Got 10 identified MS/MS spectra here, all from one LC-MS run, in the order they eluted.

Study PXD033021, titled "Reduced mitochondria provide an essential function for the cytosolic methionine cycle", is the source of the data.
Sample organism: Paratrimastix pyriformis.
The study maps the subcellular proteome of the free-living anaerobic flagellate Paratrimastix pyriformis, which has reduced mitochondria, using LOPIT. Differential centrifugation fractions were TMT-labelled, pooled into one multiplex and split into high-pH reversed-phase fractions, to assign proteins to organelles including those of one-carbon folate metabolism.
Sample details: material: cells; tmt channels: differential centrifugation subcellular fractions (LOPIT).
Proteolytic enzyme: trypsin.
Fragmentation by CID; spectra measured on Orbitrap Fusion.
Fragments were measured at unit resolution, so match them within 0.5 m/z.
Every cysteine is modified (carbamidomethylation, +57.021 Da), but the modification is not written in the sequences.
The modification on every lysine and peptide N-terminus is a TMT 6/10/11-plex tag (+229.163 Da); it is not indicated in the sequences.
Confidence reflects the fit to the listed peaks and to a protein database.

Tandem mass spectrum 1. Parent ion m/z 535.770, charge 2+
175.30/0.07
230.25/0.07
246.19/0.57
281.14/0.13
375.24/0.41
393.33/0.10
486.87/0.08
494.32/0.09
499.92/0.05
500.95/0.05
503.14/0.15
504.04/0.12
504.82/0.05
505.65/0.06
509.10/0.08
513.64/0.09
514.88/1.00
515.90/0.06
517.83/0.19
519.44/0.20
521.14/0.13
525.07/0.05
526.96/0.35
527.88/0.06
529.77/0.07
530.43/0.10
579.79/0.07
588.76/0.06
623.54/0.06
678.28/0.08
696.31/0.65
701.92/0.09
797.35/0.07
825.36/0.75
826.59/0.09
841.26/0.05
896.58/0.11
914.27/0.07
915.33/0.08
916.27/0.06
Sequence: YTSDEAR
ID confidence: 90%
Other candidates: -
Mods: only the fixed ones | Formula: C42[13C]4H72N11[15N]O17 | Matched intensity: 49% | Bonds covered: 5 of 6
Identified fragments:
175.30/0.07 (y1)
230.25/0.07 (n/a)
246.19/0.57 (y2)
281.14/0.13 (n/a)
375.24/0.41 (y3)
393.33/0.10 (b1)
486.87/0.08 (n/a)
494.32/0.09 (b2)
499.92/0.05 (n/a)
500.95/0.05 (n/a)
503.14/0.15 (n/a)
504.04/0.12 (n/a)
504.82/0.05 (n/a)
505.65/0.06 (n/a)
509.10/0.08 (n/a)
513.64/0.09 (n/a)
514.88/1.00 (n/a)
515.90/0.06 (n/a)
517.83/0.19 (n/a)
519.44/0.20 (n/a)
521.14/0.13 (n/a)
525.07/0.05 (n/a)
526.96/0.35 (precursor-18^2)
527.88/0.06 (n/a)
529.77/0.07 (n/a)
530.43/0.10 (n/a)
579.79/0.07 (n/a)
588.76/0.06 (n/a)
623.54/0.06 (n/a)
678.28/0.08 (y6)
696.31/0.65 (b4)
701.92/0.09 (n/a)
797.35/0.07 (a5)
825.36/0.75 (b5)
826.59/0.09 (n/a)
841.26/0.05 (n/a)
896.58/0.11 (b6)
914.27/0.07 (n/a)
915.33/0.08 (n/a)
916.27/0.06 (n/a)

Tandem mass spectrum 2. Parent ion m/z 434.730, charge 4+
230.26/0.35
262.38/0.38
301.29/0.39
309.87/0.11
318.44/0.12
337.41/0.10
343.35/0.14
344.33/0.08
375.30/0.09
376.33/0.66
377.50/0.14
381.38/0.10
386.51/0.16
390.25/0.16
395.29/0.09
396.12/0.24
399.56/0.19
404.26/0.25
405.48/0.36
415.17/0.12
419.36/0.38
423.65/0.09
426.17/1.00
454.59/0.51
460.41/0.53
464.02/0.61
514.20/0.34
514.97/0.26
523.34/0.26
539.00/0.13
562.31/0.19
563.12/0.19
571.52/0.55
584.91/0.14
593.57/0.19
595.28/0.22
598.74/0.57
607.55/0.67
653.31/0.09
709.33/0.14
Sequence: AMYNTHEHFK
ID confidence: 99%
Other candidates: -
Mods: only the fixed ones | Formula: C73[13C]8H120N18[15N]2O20S | Matched intensity: 49% | Bonds covered: 9 of 9
Identified fragments:
230.26/0.35 (n/a)
262.38/0.38 (y2^2)
301.29/0.39 (b1)
309.87/0.11 (y5^3)
318.44/0.12 (n/a)
337.41/0.10 (n/a)
343.35/0.14 (n/a)
344.33/0.08 (n/a)
375.30/0.09 (n/a)
376.33/0.66 (y1)
377.50/0.14 (y1 13C)
381.38/0.10 (y7^3)
386.51/0.16 (n/a)
390.25/0.16 (n/a)
395.29/0.09 (y4^2)
396.12/0.24 (n/a)
399.56/0.19 (n/a)
404.26/0.25 (a2)
405.48/0.36 (b8^3 or b5^2)
415.17/0.12 (n/a)
419.36/0.38 (n/a)
423.65/0.09 (n/a)
426.17/1.00 (n/a)
454.59/0.51 (n/a)
460.41/0.53 (n/a)
464.02/0.61 (y5^2)
514.20/0.34 (y6^2)
514.97/0.26 (n/a)
523.34/0.26 (y2)
539.00/0.13 (b7^2)
562.31/0.19 (n/a)
563.12/0.19 (n/a)
571.52/0.55 (y7^2)
584.91/0.14 (n/a)
593.57/0.19 (n/a)
595.28/0.22 (b3)
598.74/0.57 (n/a)
607.55/0.67 (b8^2)
653.31/0.09 (y8^2)
709.33/0.14 (b4)

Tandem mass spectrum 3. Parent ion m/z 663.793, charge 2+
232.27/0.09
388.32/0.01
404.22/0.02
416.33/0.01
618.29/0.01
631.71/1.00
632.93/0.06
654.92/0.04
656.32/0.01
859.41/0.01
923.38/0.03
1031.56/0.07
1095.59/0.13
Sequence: WM[Oxidation]CAEGDGR
ID confidence: 90%
Other candidates: -
Mods: oxidation on M2 | Formula: C51[13C]4H84N15[15N]O18S2 | Matched intensity: 23% | Bonds covered: 3 of 8
Identified fragments:
232.27/0.09 (y2)
388.32/0.01 (a1)
404.22/0.02 (y4)
416.33/0.01 (b1)
618.29/0.01 (n/a)
631.71/1.00 (n/a)
632.93/0.06 (n/a)
654.92/0.04 (precursor-18^2)
656.32/0.01 (n/a)
859.41/0.01 (n/a)
923.38/0.03 (b5)
1031.56/0.07 (n/a)
1095.59/0.13 (b7)

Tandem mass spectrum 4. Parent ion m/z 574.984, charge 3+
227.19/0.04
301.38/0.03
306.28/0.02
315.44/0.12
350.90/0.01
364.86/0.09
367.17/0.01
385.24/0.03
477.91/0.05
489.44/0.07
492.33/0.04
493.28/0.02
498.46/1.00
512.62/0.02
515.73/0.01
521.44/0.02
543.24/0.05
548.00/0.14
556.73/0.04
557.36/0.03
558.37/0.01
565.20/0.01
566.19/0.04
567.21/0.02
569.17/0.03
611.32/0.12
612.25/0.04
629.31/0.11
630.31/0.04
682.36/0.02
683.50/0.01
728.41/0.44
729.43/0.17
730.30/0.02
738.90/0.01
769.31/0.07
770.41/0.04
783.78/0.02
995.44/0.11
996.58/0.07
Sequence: VYHVPESAPPLER
ID confidence: 99%
Other candidates: -
Mods: only the fixed ones | Formula: C76[13C]4H124N19[15N]O22 | Matched intensity: 85% | Bonds covered: 6 of 12
Identified fragments:
227.19/0.04 (n/a)
301.38/0.03 (n/a)
306.28/0.02 (n/a)
315.44/0.12 (b3^2)
350.90/0.01 (n/a)
364.86/0.09 (b4^2)
367.17/0.01 (n/a)
385.24/0.03 (y7^2)
477.91/0.05 (b6^2)
489.44/0.07 (n/a)
492.33/0.04 (b2)
493.28/0.02 (n/a)
498.46/1.00 (y9^2)
512.62/0.02 (n/a)
515.73/0.01 (n/a)
521.44/0.02 (n/a)
543.24/0.05 (n/a)
548.00/0.14 (y10^2 or b8-18^2)
556.73/0.04 (b8^2)
557.36/0.03 (n/a)
558.37/0.01 (n/a)
565.20/0.01 (n/a)
566.19/0.04 (n/a)
567.21/0.02 (n/a)
569.17/0.03 (precursor-18^3)
611.32/0.12 (y5)
612.25/0.04 (y5 13C)
629.31/0.11 (b3)
630.31/0.04 (b3 13C)
682.36/0.02 (y6)
683.50/0.01 (n/a)
728.41/0.44 (b4)
729.43/0.17 (b4 13C)
730.30/0.02 (n/a)
738.90/0.01 (n/a)
769.31/0.07 (y7)
770.41/0.04 (y7 13C)
783.78/0.02 (n/a)
995.44/0.11 (y9)
996.58/0.07 (y9 13C)

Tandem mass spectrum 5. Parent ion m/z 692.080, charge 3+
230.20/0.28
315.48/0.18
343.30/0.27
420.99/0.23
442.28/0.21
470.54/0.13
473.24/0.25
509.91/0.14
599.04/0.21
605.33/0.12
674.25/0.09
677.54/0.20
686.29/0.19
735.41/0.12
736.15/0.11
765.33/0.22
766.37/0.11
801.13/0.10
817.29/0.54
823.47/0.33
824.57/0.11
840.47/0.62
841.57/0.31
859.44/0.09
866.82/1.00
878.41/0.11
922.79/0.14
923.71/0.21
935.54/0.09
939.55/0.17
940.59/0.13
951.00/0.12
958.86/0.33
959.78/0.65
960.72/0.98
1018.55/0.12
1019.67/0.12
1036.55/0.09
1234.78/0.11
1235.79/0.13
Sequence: IVYCLGTVVPNRPK
ID confidence: 99%
Other candidates: -
Mods: only the fixed ones | Formula: C89[13C]8H162N22[15N]2O23S | Matched intensity: 61% | Bonds covered: 10 of 13
Identified fragments:
230.20/0.28 (n/a)
315.48/0.18 (n/a)
343.30/0.27 (b1)
420.99/0.23 (y5^2)
442.28/0.21 (b2)
470.54/0.13 (y6^2)
473.24/0.25 (y2)
509.91/0.14 (b7-18^2)
599.04/0.21 (y9^2)
605.33/0.12 (b3)
674.25/0.09 (n/a)
677.54/0.20 (n/a)
686.29/0.19 (precursor-18^3)
735.41/0.12 (y11^2)
736.15/0.11 (n/a)
765.33/0.22 (b4)
766.37/0.11 (b4 13C)
801.13/0.10 (n/a)
817.29/0.54 (y12^2)
823.47/0.33 (y5-17)
824.57/0.11 (y5-17 13C)
840.47/0.62 (y5)
841.57/0.31 (y5 13C)
859.44/0.09 (n/a)
866.82/1.00 (y13^2)
878.41/0.11 (b5)
922.79/0.14 (n/a)
923.71/0.21 (n/a)
935.54/0.09 (b6)
939.55/0.17 (y6)
940.59/0.13 (y6 13C)
951.00/0.12 (n/a)
958.86/0.33 (n/a)
959.78/0.65 (n/a)
960.72/0.98 (n/a)
1018.55/0.12 (b7-18)
1019.67/0.12 (n/a)
1036.55/0.09 (b7)
1234.78/0.11 (b9)
1235.79/0.13 (n/a)

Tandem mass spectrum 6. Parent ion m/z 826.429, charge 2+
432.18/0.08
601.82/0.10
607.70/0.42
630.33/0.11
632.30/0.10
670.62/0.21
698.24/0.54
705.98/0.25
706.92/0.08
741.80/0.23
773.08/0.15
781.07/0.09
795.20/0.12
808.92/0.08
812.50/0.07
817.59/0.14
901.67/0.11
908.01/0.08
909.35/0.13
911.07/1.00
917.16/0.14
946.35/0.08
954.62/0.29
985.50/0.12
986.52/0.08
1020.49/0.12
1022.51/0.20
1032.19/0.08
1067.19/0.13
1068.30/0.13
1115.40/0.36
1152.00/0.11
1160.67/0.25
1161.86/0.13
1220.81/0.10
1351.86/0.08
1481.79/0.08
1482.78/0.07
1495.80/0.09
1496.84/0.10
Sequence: AMAEYNLPVCVR
ID confidence: 90%
Other candidates: -
Mods: only the fixed ones | Formula: C69[13C]4H119N18[15N]O20S2 | Matched intensity: 14% | Bonds covered: 4 of 11
Identified fragments:
432.18/0.08 (b2)
601.82/0.10 (y10-18^2)
607.70/0.42 (n/a)
630.33/0.11 (y5)
632.30/0.10 (b4)
670.62/0.21 (n/a)
698.24/0.54 (n/a)
705.98/0.25 (n/a)
706.92/0.08 (n/a)
741.80/0.23 (n/a)
773.08/0.15 (n/a)
781.07/0.09 (n/a)
795.20/0.12 (n/a)
808.92/0.08 (n/a)
812.50/0.07 (n/a)
817.59/0.14 (precursor-18^2)
901.67/0.11 (n/a)
908.01/0.08 (n/a)
909.35/0.13 (b6)
911.07/1.00 (n/a)
917.16/0.14 (n/a)
946.35/0.08 (n/a)
954.62/0.29 (n/a)
985.50/0.12 (n/a)
986.52/0.08 (n/a)
1020.49/0.12 (y8)
1022.51/0.20 (b7)
1032.19/0.08 (n/a)
1067.19/0.13 (n/a)
1068.30/0.13 (n/a)
1115.40/0.36 (n/a)
1152.00/0.11 (n/a)
1160.67/0.25 (n/a)
1161.86/0.13 (n/a)
1220.81/0.10 (n/a)
1351.86/0.08 (n/a)
1481.79/0.08 (n/a)
1482.78/0.07 (n/a)
1495.80/0.09 (n/a)
1496.84/0.10 (n/a)

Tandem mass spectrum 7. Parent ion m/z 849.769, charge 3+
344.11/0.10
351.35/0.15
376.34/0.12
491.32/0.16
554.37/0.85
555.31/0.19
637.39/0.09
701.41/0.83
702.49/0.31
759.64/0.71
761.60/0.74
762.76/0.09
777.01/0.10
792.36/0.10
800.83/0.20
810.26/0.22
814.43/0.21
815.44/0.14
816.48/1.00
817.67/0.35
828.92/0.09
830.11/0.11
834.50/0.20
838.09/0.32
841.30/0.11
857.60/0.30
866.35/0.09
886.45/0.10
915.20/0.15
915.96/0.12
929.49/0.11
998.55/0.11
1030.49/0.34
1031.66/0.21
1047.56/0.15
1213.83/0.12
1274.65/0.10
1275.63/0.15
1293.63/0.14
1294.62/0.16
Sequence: NPLPYSEDENETLDPLDK
ID confidence: 99%
Other candidates: -
Mods: only the fixed ones | Formula: C106[13C]8H177N23[15N]2O40 | Matched intensity: 69% | Bonds covered: 10 of 17
Identified fragments:
344.11/0.10 (b1)
351.35/0.15 (y4^2)
376.34/0.12 (y1)
491.32/0.16 (y2)
554.37/0.85 (b3)
555.31/0.19 (b3 13C)
637.39/0.09 (y9^2)
701.41/0.83 (y4)
702.49/0.31 (y4 13C)
759.64/0.71 (y11^2 or b11^2)
761.60/0.74 (n/a)
762.76/0.09 (n/a)
777.01/0.10 (n/a)
792.36/0.10 (n/a)
800.83/0.20 (b12-18^2)
810.26/0.22 (b12^2)
814.43/0.21 (b5)
815.44/0.14 (b5 13C)
816.48/1.00 (y5)
817.67/0.35 (y5 13C)
828.92/0.09 (n/a)
830.11/0.11 (n/a)
834.50/0.20 (n/a)
838.09/0.32 (n/a)
841.30/0.11 (n/a)
857.60/0.30 (b13-18^2)
866.35/0.09 (b13^2)
886.45/0.10 (n/a)
915.20/0.15 (n/a)
915.96/0.12 (n/a)
929.49/0.11 (y6)
998.55/0.11 (n/a)
1030.49/0.34 (b7)
1031.66/0.21 (b7 13C)
1047.56/0.15 (n/a)
1213.83/0.12 (n/a)
1274.65/0.10 (b9)
1275.63/0.15 (n/a)
1293.63/0.14 (n/a)
1294.62/0.16 (n/a)

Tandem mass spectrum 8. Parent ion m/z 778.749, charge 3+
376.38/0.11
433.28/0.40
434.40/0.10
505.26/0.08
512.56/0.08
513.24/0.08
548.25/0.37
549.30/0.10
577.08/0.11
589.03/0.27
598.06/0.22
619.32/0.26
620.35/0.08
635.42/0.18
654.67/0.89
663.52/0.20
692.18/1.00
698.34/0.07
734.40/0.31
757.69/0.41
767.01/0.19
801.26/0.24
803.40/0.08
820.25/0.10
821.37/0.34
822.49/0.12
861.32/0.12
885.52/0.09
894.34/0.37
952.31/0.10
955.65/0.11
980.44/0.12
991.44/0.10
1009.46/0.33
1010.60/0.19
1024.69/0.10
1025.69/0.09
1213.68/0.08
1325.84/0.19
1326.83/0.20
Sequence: LLLEYYSTIGMSDADGK
ID confidence: 99%
Other candidates: -
Mods: only the fixed ones | Formula: C99[13C]8H170N20[15N]2O33S | Matched intensity: 84% | Bonds covered: 10 of 16
Identified fragments:
376.38/0.11 (y1)
433.28/0.40 (y2)
434.40/0.10 (y2 13C)
505.26/0.08 (y8^2)
512.56/0.08 (n/a)
513.24/0.08 (b6^2)
548.25/0.37 (y3)
549.30/0.10 (y3 13C)
577.08/0.11 (n/a)
589.03/0.27 (n/a)
598.06/0.22 (b8-18^2)
619.32/0.26 (y4)
620.35/0.08 (y4 13C)
635.42/0.18 (n/a)
654.67/0.89 (b9-18^2)
663.52/0.20 (b9^2)
692.18/1.00 (b10^2)
698.34/0.07 (b4)
734.40/0.31 (y5)
757.69/0.41 (b11^2)
767.01/0.19 (n/a)
801.26/0.24 (b12^2)
803.40/0.08 (y6-18)
820.25/0.10 (n/a)
821.37/0.34 (y6)
822.49/0.12 (y6 13C)
861.32/0.12 (n/a)
885.52/0.09 (n/a)
894.34/0.37 (b14^2)
952.31/0.10 (y7)
955.65/0.11 (n/a)
980.44/0.12 (b16^2)
991.44/0.10 (y8-18)
1009.46/0.33 (y8)
1010.60/0.19 (y8 13C)
1024.69/0.10 (b6)
1025.69/0.09 (n/a)
1213.68/0.08 (n/a)
1325.84/0.19 (b9)
1326.83/0.20 (b9 13C)

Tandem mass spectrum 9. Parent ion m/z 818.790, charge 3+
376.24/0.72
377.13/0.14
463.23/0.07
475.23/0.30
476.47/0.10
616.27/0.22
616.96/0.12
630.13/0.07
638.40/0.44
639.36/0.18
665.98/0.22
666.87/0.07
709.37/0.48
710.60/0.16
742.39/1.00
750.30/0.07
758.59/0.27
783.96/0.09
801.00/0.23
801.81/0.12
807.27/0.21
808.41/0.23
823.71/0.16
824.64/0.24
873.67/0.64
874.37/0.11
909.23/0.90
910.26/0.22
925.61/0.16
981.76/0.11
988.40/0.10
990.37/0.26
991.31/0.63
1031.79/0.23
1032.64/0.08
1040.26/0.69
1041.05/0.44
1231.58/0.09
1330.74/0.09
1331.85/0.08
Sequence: VQTSIMDNLVGQMVAYVK
ID confidence: 90%
Other candidates: -
Mods: only the fixed ones | Formula: C103[13C]8H186N24[15N]2O31S2 | Matched intensity: 54% | Bonds covered: 8 of 17
Identified fragments:
376.24/0.72 (y1)
377.13/0.14 (y1 13C)
463.23/0.07 (n/a)
475.23/0.30 (y2)
476.47/0.10 (n/a)
616.27/0.22 (b9^2)
616.96/0.12 (n/a)
630.13/0.07 (n/a)
638.40/0.44 (y3)
639.36/0.18 (y3 13C)
665.98/0.22 (b10^2)
666.87/0.07 (n/a)
709.37/0.48 (y4)
710.60/0.16 (n/a)
742.39/1.00 (n/a)
750.30/0.07 (n/a)
758.59/0.27 (b12^2)
783.96/0.09 (n/a)
801.00/0.23 (n/a)
801.81/0.12 (n/a)
807.27/0.21 (n/a)
808.41/0.23 (y5)
823.71/0.16 (b13^2)
824.64/0.24 (n/a)
873.67/0.64 (b14^2)
874.37/0.11 (n/a)
909.23/0.90 (b15^2)
910.26/0.22 (n/a)
925.61/0.16 (n/a)
981.76/0.11 (n/a)
988.40/0.10 (n/a)
990.37/0.26 (n/a)
991.31/0.63 (n/a)
1031.79/0.23 (n/a)
1032.64/0.08 (n/a)
1040.26/0.69 (b17^2)
1041.05/0.44 (n/a)
1231.58/0.09 (b9)
1330.74/0.09 (b10)
1331.85/0.08 (b10 13C)

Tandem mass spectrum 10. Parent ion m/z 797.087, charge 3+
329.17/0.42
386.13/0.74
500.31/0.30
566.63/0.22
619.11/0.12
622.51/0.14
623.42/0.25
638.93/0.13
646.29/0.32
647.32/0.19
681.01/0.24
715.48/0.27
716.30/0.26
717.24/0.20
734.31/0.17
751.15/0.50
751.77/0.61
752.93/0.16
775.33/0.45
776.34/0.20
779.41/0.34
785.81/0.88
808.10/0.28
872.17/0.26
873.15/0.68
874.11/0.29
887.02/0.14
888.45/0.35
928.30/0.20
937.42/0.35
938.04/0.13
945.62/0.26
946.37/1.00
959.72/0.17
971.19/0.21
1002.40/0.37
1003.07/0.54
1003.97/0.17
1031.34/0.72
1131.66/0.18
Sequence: TELTNEDVIDAALEFLGGPR
ID confidence: 90%
Other candidates: -
Mods: only the fixed ones | Formula: C102[13C]4H170N25[15N]O36 | Matched intensity: 41% | Bonds covered: 6 of 19
Identified fragments:
329.17/0.42 (y3)
386.13/0.74 (y4)
500.31/0.30 (n/a)
566.63/0.22 (n/a)
619.11/0.12 (n/a)
622.51/0.14 (n/a)
623.42/0.25 (n/a)
638.93/0.13 (n/a)
646.29/0.32 (y6)
647.32/0.19 (n/a)
681.01/0.24 (n/a)
715.48/0.27 (n/a)
716.30/0.26 (n/a)
717.24/0.20 (n/a)
734.31/0.17 (n/a)
751.15/0.50 (n/a)
751.77/0.61 (b12^2)
752.93/0.16 (n/a)
775.33/0.45 (y7)
776.34/0.20 (y7 13C)
779.41/0.34 (n/a)
785.81/0.88 (n/a)
808.10/0.28 (b13^2)
872.17/0.26 (n/a)
873.15/0.68 (n/a)
874.11/0.29 (n/a)
887.02/0.14 (n/a)
888.45/0.35 (y8)
928.30/0.20 (n/a)
937.42/0.35 (n/a)
938.04/0.13 (n/a)
945.62/0.26 (n/a)
946.37/1.00 (b15^2)
959.72/0.17 (n/a)
971.19/0.21 (n/a)
1002.40/0.37 (b16^2)
1003.07/0.54 (n/a)
1003.97/0.17 (n/a)
1031.34/0.72 (b17^2)
1131.66/0.18 (n/a)